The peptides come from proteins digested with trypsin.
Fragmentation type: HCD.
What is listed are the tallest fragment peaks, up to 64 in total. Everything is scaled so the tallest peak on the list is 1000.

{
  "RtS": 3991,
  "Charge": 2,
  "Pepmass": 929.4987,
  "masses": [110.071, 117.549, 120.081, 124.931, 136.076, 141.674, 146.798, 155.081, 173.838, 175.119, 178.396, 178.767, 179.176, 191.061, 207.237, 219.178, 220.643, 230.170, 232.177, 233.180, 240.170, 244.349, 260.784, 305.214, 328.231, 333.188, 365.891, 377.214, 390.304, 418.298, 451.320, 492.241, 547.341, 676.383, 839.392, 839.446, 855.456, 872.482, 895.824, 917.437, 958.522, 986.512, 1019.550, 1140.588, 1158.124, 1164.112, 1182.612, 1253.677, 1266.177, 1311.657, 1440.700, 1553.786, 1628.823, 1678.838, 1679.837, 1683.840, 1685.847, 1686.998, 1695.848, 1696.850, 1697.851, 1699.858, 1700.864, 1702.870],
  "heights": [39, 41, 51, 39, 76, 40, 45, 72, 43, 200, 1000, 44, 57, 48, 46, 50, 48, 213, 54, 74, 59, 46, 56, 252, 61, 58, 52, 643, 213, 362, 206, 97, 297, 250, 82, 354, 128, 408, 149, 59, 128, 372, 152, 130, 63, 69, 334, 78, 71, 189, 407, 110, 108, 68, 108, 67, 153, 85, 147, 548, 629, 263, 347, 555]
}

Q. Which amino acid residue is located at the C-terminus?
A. R = arginine.

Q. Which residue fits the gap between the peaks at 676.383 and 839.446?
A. The residue matching the gap of 163.063 is tyrosine (Y), residue mass 163.063.

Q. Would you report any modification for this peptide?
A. Yes, it has a TMTpro tag on the N-terminus.

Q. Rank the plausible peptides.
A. (+304.21)-IEEYFPGILDTTR
Conf.: 0.99
Other contenders: nothing close

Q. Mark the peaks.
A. 175.119 is y1; 377.214 is y3; 492.241 is y4; 872.482 is y8; 1019.550 is y9; 1182.612 is y10; 1311.657 is y11; 1440.700 is y12; 418.298 is b1; 547.341 is b2; 676.383 is b3; 839.446 is b4; 986.512 is b5; 1140.588 is b7; 1253.677 is b8; 855.456 is y8-NH3; 390.304 is a1; 958.522 is a5; 155.081 is int PG; 120.081 is imm F; 136.076 is imm Y; 305.214 is cleaved tag

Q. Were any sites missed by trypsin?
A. The peptide contains none.

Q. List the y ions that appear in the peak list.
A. y1, y3, y4, y8, y9, y10, y11 and y12.

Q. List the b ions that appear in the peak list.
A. b1, b2, b3, b4, b5, b7 and b8.

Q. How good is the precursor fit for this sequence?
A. Theoretical m/z = 929.4995, thus error = -0.9 ppm.